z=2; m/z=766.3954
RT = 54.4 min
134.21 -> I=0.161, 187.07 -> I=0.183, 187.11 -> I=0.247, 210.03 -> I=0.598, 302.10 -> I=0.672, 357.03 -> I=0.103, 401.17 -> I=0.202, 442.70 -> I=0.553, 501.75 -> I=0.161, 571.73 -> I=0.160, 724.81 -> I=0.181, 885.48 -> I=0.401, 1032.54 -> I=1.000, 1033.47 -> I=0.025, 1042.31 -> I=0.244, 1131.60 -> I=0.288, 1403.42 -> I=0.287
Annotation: y8 at 885.48, y9 at 1032.54, y10 at 1131.60, b2 at 187.07, b3 at 302.10, b4 at 401.17
First choice: GEDVVFASNELPVR [fairly confident]
Elemental formula: C67H106N18O23
Calculated mass: 1530.7678 Da
Precursor error: +5.5 ppm
Measured neutral mass: 1530.776 Da

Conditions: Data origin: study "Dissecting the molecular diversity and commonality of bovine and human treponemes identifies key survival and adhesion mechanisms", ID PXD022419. Protease for the digest: trypsin. The mass spectrometer used for acquisition was Q Exactive.